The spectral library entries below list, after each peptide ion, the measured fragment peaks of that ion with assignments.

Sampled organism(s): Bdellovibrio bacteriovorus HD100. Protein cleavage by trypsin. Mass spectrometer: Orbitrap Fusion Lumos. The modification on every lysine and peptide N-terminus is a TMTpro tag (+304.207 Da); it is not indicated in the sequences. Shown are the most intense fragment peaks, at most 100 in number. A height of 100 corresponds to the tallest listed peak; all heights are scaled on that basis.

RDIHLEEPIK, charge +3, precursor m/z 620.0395
203.257	8	?
226.810	22	?
226.826	100	?
230.170	22	?
233.181	9	?
243.406	9	?
249.098	17	?
305.214	19	intact tag
334.107	8	?
362.182	15	?
388.287	23	?
399.749	21	?
405.232	18	b4-NH3++
413.745	39	b4++
434.257	9	?
444.780	9	?
451.319	85	y1
456.291	18	?
465.083	9	?
470.288	15	b5++
500.281	56	?
505.811	19	?
534.808	43	b6++
541.348	18	?
555.343	53	?
565.362	28	?
576.339	21	b2
578.311	21	?
585.333	18	?
599.329	45	b7++
605.869	75	?
610.853	14	?
647.856	29	b8++
661.456	70	y3
680.398	36	?
777.459	9	?
783.365	9	?
790.499	13	y4
792.487	12	?
840.480	11	?
842.979	14	?
848.986	43	?
851.996	39	?
906.541	9	?
919.540	12	y5
926.565	9	?
939.570	13	b5
948.552	17	?
1009.542	8	?
1049.586	10	?
1053.596	9	?
1068.616	15	b6
1077.586	41	?
1081.594	23	?
1083.598	29	?
1169.650	13	a7
1197.653	25	b7
1379.789	12	y9-H2O
1537.799	9	?
1539.832	10	?
Confidence in the match: confident

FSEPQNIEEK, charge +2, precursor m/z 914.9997
219.382	6	?
226.810	6	?
226.824	100	?
227.776	6	?
230.170	10	?
305.214	9	intact tag
308.697	7	?
346.737	7	?
352.090	6	?
388.288	8	?
424.288	12	a1
451.320	28	y1
452.282	25	b1
477.069	7	?
513.392	7	?
539.314	15	b2
548.208	6	?
580.362	10	y2
640.366	14	a3
668.358	57	b3
709.406	21	y3
745.407	10	?
766.404	7	?
822.491	14	y4
846.597	8	?
893.473	8	b5
906.497	19	precursor-NH3++
937.530	7	?
1007.518	11	b6
1024.509	6	?
1121.601	19	?
1156.047	8	?
1161.637	37	y7
1249.634	8	b8
1250.649	12	?
1378.716	9	?
1427.600	8	?
1656.869	7	?
1668.860	22	?
1670.855	26	?
1671.870	29	?
Confidence in the match: confident

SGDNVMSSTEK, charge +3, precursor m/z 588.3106
203.103	2	internal TE-CO
213.086	1	internal TE-H2O
219.080	2	internal MS
226.822	9	?
230.170	3	?
231.097	2	internal TE
240.098	2	?
246.155	2	?
258.108	1	?
281.679	3	y2-H2O++
305.214	6	intact tag
339.672	4	?
366.716	4	?
375.209	3	?
380.694	2	?
388.287	4	?
389.205	6	?
392.246	6	b1
449.268	4	b2
450.316	1	?
451.320	41	y1
466.294	2	?
470.286	1	?
480.724	2	?
538.313	2	?
545.266	3	?
562.351	5	y2-H2O
564.294	24	b3
580.362	27	y2
632.392	3	?
650.340	5	a4
663.398	2	y3-H2O
677.334	1	y10-H2O++
678.337	100	b4
681.411	14	y3
732.424	4	?
733.415	2	?
749.410	17	a5
768.441	9	y4
777.405	55	b5
819.455	4	?
837.463	2	y5-H2O
855.472	15	y5
880.451	1	a6
908.447	6	b6
986.511	2	y6
995.481	1	b7
1015.504	3	?
Confidence in the match: confident

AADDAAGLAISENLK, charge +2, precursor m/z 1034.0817
226.821	56	?
230.170	21	?
232.176	13	?
305.214	24	intact tag
331.125	4	internal SEN
348.257	12	a1
376.251	51	b1
388.287	14	?
419.294	4	a2
438.721	9	?
447.288	28	b2
450.315	7	?
451.319	92	y1
464.315	4	?
472.755	2	?
495.264	11	?
499.245	2	?
530.780	5	?
562.315	60	b3
564.403	42	y2
580.325	3	?
614.276	6	?
617.347	3	?
644.390	3	?
661.421	3	y3-NH3
676.340	6	?
677.341	100	b4
678.445	53	y3
720.381	4	a5
745.504	4	?
748.378	44	b5
791.419	7	a6
807.486	24	y4
819.416	65	b6
875.429	3	?
876.433	72	b7
893.510	4	?
894.519	88	y5
918.501	3	?
919.502	4	?
961.524	17	a8
988.523	5	?
989.520	78	b8
1007.602	40	y6
1025.076	27	precursor-H2O++
1060.556	89	b9
1078.641	55	y7
1145.646	3	a10
1155.642	3	?
1158.641	3	?
1173.643	49	b10
1191.718	10	y8
1231.705	5	?
1242.667	7	b11-H2O
1243.372	3	?
1248.745	40	y9
1260.667	14	b11
1261.687	4	?
1319.787	23	y10
1371.700	6	b12-H2O
1389.709	15	b12
1390.827	36	y11
1458.720	5	?
1461.739	3	?
1503.755	20	b13
1505.850	22	y12
1588.838	4	a14
1598.867	3	?
1603.823	4	?
1616.843	15	b14
1620.871	9	y13
1683.920	3	?
1691.901	12	y14
1762.928	8	?
1835.985	5	?
1837.988	5	?
1887.991	4	?
1888.994	7	?
1889.990	9	?
1891.019	12	?
1906.021	38	?
1908.018	56	?
1937.006	3	?
Confidence in the match: confident

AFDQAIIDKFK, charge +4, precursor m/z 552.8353
120.080	15	F immonium
226.082	4	?
226.813	15	?
226.830	15	?
230.170	6	?
239.095	5	?
240.095	5	?
241.092	4	?
244.092	11	internal DQ
263.102	12	internal FD
299.061	5	?
300.062	8	?
305.214	22	intact tag
319.677	37	?
328.190	15	?
348.255	7	a1
355.069	8	?
356.070	14	?
376.251	69	b1
383.706	18	?
388.287	20	?
405.316	2	?
419.224	15	?
430.089	2	?
451.319	36	y1
452.283	5	?
461.304	3	?
469.894	2	?
495.327	3	a2
515.849	41	y3++
523.319	67	b2
548.336	15	precursor-H2O++++
573.362	82	y4++
576.331	13	?
598.387	37	y2
629.904	100	y5++
638.346	77	b3
655.372	19	?
661.417	11	internal IDK
686.446	22	y6++
721.964	7	y7++
723.409	2	?
738.410	7	a4
766.404	68	b4
792.431	2	?
793.442	3	?
809.444	10	a5
820.415	6	b5-NH3
837.441	90	b5
869.555	7	?
875.570	4	?
950.524	10	b6
984.586	9	?
990.598	6	?
1026.630	2	?
1097.665	14	?
1100.676	7	?
1103.680	8	?
1104.681	10	?
1210.749	6	?
1212.750	4	?
1216.770	3	?
1217.766	3	?
1282.794	2	?
1776.311	2	?
Confidence in the match: confident